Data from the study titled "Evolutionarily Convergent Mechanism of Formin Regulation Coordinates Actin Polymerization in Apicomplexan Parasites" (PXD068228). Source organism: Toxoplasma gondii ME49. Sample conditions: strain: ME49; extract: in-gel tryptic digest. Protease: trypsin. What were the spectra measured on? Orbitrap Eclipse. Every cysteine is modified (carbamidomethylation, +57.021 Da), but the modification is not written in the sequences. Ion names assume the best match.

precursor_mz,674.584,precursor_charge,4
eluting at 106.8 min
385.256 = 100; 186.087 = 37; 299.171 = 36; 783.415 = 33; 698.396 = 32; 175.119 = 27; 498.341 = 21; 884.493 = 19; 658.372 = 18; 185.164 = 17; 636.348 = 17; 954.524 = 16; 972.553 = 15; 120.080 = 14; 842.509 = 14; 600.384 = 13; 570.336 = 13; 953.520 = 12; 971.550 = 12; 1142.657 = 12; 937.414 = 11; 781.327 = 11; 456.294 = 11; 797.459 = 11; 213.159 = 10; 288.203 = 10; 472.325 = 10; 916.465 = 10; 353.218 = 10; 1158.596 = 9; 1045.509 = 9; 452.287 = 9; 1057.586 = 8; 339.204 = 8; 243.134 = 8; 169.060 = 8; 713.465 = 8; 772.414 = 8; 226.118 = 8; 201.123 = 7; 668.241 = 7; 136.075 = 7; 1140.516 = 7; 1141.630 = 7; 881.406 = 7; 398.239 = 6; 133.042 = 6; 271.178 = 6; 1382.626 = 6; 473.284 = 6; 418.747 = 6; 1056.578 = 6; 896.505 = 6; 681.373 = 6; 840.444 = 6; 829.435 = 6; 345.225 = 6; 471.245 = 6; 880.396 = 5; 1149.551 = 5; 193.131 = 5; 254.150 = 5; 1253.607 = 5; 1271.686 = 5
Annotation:
- y1, 175.119
- y2, 288.203
- y3, 385.256
- y3 2+, 193.131
- y4, 498.341
- y5, 658.372
- y6, 772.414
- y7, 829.435
- y8, 916.465
- y9, 1045.509
- y10, 1158.596
- y11, 1271.686
- y11 2+, 636.348
- y20 2+, 1149.551
- b2, 186.087
- b3, 299.171
- b4, 398.239
- b2-NH3, 169.060
- a3, 271.178
- int. LV-CO, 185.164
- int. LV, 213.159
- int. LE, 243.134
- immonium C(cam), 133.042
Best hit: ANLVDDESCVALHLLESGNCIPLR
Estimated probability: 99%
Chemical formula: C113H187N33O39S2
Calculated monoisotopic mass: 2694.3105 Da
Matched intensity: 48%
Cleavages seen: 14 of 23
From protein: IMC sub-compartment protein ISP1 (ISP1, A0A125YZB4)
Position in protein: 134-157
Neutral mass: 2694.307 Da